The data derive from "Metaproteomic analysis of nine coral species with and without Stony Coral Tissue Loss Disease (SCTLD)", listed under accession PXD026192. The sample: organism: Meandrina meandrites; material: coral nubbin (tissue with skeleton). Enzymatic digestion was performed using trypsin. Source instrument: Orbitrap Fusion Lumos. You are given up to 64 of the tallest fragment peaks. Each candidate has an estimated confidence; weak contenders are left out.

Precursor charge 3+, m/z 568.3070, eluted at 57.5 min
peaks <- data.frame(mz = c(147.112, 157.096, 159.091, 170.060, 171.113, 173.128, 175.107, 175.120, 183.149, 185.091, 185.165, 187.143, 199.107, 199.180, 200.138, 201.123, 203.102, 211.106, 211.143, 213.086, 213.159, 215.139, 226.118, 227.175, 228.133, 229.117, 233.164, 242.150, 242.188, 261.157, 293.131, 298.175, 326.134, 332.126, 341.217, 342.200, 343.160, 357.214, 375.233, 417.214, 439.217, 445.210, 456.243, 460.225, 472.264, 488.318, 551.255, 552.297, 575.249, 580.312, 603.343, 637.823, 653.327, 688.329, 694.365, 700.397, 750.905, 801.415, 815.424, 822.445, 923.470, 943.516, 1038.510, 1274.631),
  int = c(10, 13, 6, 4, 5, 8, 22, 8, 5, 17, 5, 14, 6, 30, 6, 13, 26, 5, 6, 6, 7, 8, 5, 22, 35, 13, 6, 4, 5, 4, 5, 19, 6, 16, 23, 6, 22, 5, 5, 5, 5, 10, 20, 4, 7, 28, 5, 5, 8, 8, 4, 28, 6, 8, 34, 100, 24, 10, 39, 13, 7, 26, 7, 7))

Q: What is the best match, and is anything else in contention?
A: TTILDCLKDPDISIR, probability 99%

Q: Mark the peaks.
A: 175.120 [y1] | 375.233 [y3] | 488.318 [y4] | 603.343 [y5] | 700.397 [y6] | 815.424 [y7] | 943.516 [y8] | 472.264 [y8^2] | 580.312 [y10^2] | 1274.631 [y11] | 637.823 [y11^2] | 694.365 [y12^2] | 750.905 [y13^2] | 203.102 [b2] | 185.091 [b2-H2O] | 298.175 [b3-H2O] | 175.107 [a2] | 173.128 [IS-CO internal] | 187.143 [TI-CO internal] | 199.180 [IL-CO internal] | 201.123 [IS internal] | 213.086 [DP internal] | 215.139 [TI internal] | 227.175 [IL internal] | 229.117 [LD internal] | 242.188 [LK internal] | 332.126 [LDC internal] | 342.200 [ILD internal] | 357.214 [LKD internal] | 445.210 [ILDC internal] | 460.225 [DCLK internal]

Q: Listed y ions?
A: y1, y3, y4, y5, y6, y7, y8, y10, y11, y12 and y13.

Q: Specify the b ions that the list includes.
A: b2.

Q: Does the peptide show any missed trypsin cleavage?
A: n = 1; after K8.